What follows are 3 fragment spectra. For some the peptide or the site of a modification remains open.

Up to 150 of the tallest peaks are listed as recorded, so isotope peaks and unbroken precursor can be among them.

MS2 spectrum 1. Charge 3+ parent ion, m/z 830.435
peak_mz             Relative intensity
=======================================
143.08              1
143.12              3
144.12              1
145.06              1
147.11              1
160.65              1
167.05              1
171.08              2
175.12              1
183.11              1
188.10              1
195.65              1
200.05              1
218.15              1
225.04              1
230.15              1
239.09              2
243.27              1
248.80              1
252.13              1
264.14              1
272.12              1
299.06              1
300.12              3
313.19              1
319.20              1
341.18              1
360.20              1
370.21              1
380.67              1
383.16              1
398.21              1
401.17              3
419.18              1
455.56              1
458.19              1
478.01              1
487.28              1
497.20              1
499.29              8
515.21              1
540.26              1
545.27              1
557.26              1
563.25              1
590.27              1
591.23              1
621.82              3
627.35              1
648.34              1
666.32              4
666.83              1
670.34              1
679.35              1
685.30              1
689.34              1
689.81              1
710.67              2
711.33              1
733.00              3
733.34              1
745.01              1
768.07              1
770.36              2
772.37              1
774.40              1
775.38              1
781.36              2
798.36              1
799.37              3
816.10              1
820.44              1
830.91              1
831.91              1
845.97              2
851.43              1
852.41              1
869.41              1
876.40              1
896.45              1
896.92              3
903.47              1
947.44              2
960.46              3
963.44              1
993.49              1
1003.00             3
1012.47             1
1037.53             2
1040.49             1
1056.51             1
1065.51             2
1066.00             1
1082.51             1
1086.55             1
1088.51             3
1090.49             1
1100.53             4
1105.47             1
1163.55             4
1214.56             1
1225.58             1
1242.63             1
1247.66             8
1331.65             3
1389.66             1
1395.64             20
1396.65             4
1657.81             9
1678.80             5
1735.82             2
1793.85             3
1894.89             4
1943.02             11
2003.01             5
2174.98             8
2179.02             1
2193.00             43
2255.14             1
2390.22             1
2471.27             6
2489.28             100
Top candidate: TSETKHDTSLK(+14.02)PISVSYNPATAK (0.40)
Annotation: y1 = 147.11, b2-18 = 171.08, y2 = 218.15, b3-18 = 300.12, y3 = 319.20, b4-18 = 401.17, b4 = 419.18, y5 = 487.28, b11(2+) = 621.82, b6-18 = 666.32, b12(2+) = 670.34, b7 = 799.37, y16(2+) = 845.97, y8 = 851.43, y17(2+) = 903.47, b18-17(2+) = 993.49, y10 = 1037.53, b10-18 = 1082.51, b10 = 1100.53, b11 = 1242.63, y12 = 1247.66, y18 = 1943.02, b18 = 2003.01, b21-17 = 2255.14, precursor = 2489.28

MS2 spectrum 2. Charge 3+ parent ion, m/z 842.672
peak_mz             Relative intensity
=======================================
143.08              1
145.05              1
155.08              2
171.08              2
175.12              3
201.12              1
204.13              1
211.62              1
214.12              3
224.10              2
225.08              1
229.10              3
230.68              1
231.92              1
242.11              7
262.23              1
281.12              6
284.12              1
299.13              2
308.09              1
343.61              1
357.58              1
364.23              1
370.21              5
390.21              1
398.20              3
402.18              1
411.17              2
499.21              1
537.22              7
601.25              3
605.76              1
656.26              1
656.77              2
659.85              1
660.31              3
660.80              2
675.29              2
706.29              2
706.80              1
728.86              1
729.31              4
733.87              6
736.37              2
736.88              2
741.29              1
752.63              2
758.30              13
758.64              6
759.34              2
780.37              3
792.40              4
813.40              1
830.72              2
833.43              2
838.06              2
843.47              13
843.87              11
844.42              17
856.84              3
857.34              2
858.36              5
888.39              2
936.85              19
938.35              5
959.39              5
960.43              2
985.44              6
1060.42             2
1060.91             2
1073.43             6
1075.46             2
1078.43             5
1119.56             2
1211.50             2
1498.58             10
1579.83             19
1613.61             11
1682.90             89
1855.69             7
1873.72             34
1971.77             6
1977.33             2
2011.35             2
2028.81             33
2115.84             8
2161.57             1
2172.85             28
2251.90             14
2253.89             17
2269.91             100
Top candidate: none found

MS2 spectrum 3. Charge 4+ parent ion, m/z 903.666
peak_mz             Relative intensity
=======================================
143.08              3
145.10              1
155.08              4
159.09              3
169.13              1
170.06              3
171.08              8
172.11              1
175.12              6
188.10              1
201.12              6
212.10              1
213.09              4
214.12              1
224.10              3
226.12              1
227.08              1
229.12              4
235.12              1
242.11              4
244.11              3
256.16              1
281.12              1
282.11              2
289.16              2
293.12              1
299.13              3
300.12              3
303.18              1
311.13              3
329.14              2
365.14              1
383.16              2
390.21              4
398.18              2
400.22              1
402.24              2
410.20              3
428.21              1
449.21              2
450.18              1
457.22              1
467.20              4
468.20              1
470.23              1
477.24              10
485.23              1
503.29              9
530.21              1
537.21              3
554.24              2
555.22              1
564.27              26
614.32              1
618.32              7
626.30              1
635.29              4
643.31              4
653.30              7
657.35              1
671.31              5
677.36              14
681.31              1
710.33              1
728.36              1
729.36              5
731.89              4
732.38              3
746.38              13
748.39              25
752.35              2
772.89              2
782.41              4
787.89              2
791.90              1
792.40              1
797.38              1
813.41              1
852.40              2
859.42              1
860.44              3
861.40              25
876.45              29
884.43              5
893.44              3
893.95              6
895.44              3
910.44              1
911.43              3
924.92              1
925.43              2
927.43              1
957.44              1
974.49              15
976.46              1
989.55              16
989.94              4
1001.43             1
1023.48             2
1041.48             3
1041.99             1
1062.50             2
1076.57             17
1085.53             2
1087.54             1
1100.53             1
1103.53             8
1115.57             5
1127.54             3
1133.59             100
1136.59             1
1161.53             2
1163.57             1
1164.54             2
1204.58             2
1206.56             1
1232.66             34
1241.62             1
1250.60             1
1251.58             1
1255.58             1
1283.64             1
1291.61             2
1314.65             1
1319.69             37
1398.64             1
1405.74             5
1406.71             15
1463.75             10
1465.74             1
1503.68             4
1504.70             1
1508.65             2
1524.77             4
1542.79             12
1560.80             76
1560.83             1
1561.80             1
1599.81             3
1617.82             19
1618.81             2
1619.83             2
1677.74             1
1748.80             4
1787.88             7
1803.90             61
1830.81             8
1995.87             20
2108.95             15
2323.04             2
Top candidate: DIASTPHELYRN(+0.98)DYATM(+15.99)LPDSTEIDQDTINR (0.85)
Taxon: Homo sapiens
Annotation: y1 = 175.12, a2 = 201.12, b2 = 229.12, PDS-18 internal = 282.11, y2 = 289.16, PDS internal = 300.12, y3 = 402.24, b5-18 = 470.23, y4 = 503.29, PDSTE internal = 530.21, b10(2+) = 564.27, y5 = 618.32, y6-17 = 729.36, y6 = 746.38, y13(2+) = 752.35, y7 = 861.40, b16(2+) = 924.92, y8 = 974.49, y18-17(2+) = 1041.48, y9-18 = 1085.53, y9 = 1103.53, b10 = 1127.54, y10 = 1204.58, b11 = 1283.64, y11 = 1291.61, y13 = 1503.68, y30(2+) = 1748.80, b16-18 = 1830.81, b17 = 1995.87, b18 = 2108.95

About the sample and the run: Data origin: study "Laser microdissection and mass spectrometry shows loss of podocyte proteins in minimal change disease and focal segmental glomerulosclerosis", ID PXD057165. organism=Homo sapiens. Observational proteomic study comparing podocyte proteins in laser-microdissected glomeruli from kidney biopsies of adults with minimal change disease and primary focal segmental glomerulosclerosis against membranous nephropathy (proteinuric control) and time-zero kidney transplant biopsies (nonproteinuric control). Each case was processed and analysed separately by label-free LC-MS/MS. Cleaved with trypsin. Spectra from Q Exactive.